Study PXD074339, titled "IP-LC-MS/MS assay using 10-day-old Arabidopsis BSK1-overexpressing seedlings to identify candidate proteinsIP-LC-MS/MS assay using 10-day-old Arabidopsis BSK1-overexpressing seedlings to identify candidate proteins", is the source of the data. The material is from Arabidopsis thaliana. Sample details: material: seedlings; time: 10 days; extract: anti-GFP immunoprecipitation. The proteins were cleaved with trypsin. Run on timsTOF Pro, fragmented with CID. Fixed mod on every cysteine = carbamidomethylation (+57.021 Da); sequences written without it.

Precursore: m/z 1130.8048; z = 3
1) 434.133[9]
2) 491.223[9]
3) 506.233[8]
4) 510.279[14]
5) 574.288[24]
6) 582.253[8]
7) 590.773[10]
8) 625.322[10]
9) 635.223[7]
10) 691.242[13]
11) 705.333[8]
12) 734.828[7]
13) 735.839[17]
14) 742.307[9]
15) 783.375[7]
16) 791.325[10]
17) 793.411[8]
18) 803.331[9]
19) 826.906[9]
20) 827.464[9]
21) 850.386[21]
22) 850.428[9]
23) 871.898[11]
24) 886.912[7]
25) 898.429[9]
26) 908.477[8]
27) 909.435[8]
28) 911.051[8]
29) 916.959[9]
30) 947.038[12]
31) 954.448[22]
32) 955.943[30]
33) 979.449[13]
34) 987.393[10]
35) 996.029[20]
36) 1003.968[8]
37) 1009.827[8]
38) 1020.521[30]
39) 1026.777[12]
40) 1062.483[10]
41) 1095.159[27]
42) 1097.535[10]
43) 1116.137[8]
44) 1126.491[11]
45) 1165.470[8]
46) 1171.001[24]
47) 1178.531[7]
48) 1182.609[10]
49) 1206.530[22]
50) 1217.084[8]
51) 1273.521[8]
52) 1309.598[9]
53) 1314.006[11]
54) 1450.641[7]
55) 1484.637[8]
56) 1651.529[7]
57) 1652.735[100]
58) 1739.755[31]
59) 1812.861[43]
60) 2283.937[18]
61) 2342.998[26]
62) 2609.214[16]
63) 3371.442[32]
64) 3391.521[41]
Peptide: TCAQIFEEAGCDTPASPSCGACLGGPADTYAR
Confidence: 0.90
Modifications: only the fixed ones; Molecular formula: C138H212N40O52S4; Mass error: -3.9 ppm; Matched intensity: 29%; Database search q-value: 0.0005; Measured neutral mass: 3389.393 Da
Fragment assignments: 1652.74 = y16, 1739.76 = y17, 1020.52 = y10, 1171.00 = y23(2+), 1206.53 = y24(2+), 850.39 = b7, 510.28 = y4, 590.77 = y11(2+), 1062.48 = y21(2+), 734.83 = y14(2+), 1450.64 = y14-18